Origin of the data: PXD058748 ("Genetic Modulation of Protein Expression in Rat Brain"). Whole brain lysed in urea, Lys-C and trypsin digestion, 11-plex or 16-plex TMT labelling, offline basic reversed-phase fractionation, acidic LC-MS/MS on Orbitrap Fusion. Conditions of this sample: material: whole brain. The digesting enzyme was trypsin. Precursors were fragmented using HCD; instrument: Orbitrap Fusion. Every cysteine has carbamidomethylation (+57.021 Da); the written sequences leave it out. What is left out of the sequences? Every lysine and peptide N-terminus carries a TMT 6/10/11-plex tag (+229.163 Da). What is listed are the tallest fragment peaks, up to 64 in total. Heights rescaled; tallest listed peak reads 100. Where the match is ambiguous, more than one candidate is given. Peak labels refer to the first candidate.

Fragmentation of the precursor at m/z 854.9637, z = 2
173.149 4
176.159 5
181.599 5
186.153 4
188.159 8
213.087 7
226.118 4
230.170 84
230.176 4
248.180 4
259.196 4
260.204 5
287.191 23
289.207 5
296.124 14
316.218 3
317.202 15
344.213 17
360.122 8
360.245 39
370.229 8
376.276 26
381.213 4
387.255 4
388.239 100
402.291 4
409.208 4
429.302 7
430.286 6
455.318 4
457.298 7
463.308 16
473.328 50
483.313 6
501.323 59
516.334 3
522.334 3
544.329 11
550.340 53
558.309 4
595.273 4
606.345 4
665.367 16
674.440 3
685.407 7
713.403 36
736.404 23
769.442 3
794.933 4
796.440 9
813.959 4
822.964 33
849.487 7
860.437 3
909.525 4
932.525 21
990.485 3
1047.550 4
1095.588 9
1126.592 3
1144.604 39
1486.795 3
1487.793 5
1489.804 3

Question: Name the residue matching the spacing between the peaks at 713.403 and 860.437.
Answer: The residue matching the gap of 147.034 is methionine (M) with oxidation, residue mass 147.035.

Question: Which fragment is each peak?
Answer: int(PD) = 213.087, tag ion = 230.170, a1+ = 259.196, b1+ = 287.191, int(PDM(ox)) = 360.122, a2+ = 360.245, b2-H2O+ = 370.229, y1+ = 376.276, b2+ = 388.239, y2+ = 463.308, a3+ = 473.328, b3-H2O+ = 483.313, b3+ = 501.323, y3+ = 550.340, y4+ = 665.367, a5+ = 685.407, b5+ = 713.403, y5+ = 736.404, b6-CH4SO+ = 796.440, prec-CH4SO++ = 822.964, y6+ = 849.487, b6+ = 860.437, b7-CH4SO+ = 909.525, y7-CH4SO+ = 932.525, y8-CH4SO+ = 1047.550, b9-CH4SO+ = 1095.588, y9-CH4SO+ = 1144.604

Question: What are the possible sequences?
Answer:
#1 GTIPDM(ox)IADSSK	99%

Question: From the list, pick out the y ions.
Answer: y1, y2, y3, y4, y5 and y6.

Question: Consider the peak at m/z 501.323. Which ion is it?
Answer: At m/z 501.323 the ion is b3+, which denotes the first 3 residues (GTI), charge 1+.

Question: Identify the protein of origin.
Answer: NEDD8-activating enzyme E1 regulatory subunit (Nae1, A1L122), residues 327 to 338.